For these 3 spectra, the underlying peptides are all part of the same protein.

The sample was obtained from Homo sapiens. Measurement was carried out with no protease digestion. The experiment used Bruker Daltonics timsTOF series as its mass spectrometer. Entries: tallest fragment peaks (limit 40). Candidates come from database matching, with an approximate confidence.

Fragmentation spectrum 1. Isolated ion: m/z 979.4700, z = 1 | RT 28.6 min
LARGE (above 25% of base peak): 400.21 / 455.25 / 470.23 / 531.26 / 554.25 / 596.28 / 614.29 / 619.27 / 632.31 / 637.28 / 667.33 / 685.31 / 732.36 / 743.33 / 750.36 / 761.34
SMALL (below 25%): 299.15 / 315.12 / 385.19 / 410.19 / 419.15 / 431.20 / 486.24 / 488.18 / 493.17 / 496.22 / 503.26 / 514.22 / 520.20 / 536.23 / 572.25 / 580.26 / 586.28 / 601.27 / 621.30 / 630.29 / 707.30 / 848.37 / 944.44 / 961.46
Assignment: TQIGMTESL (prob. 99%)
Marked peaks:
400.21  b4
419.15  int(GMTE)
431.20  y4-18
503.26  a5
514.22  b5-17
531.26  b5
580.26  y5
614.29  b6-18
619.27  y6-18
632.31  b6
637.28  y6
732.36  y7-18
743.33  b7-18
750.36  y7
761.34  b7
848.37  b8
961.46  prec-18

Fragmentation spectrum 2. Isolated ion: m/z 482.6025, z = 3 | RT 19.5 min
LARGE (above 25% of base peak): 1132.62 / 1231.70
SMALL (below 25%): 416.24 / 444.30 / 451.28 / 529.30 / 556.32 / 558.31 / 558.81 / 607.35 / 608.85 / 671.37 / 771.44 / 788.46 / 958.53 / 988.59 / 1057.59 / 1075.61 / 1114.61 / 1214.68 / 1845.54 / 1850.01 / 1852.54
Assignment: DVVGSSISKELRR (prob. 99%)
Marked peaks:
416.24  int(SISK)
444.30  y3
451.28  y7^2
529.30  y9-18^2
556.32  y4-17
558.31  b11^2
607.35  y11-18^2
771.44  y6-17
788.46  y6
988.59  y8
1057.59  y9-18
1075.61  y9
1114.61  y10-18
1132.62  y10
1214.68  y11-17
1231.70  y11

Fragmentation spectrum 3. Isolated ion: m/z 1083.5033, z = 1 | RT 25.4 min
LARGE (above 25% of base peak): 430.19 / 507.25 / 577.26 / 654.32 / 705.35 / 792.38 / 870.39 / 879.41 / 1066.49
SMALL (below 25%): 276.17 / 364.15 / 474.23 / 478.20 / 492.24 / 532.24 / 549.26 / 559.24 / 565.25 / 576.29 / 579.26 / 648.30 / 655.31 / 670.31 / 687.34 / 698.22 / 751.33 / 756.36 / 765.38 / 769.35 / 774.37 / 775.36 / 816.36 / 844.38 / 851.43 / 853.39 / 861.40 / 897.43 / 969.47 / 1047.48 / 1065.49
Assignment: NVTDFKSSW (prob. 99%)
Marked peaks:
276.17  int(FK)
364.15  int(TDF)
430.19  b4
492.24  int(TDFK)
507.25  y4
549.26  a5
577.26  b5
654.32  y5
655.31  y5 13C
687.34  b6-18
705.35  b6
751.33  y6-18
769.35  y6
774.37  b7-18
775.36  b7-17
792.38  b7
851.43  a8
861.40  b8-18
870.39  y7
879.41  b8
969.47  y8
1065.49  prec-18
1066.49  prec-17

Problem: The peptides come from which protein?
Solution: Nesprin-2 (SYNE2, Q8WXH0).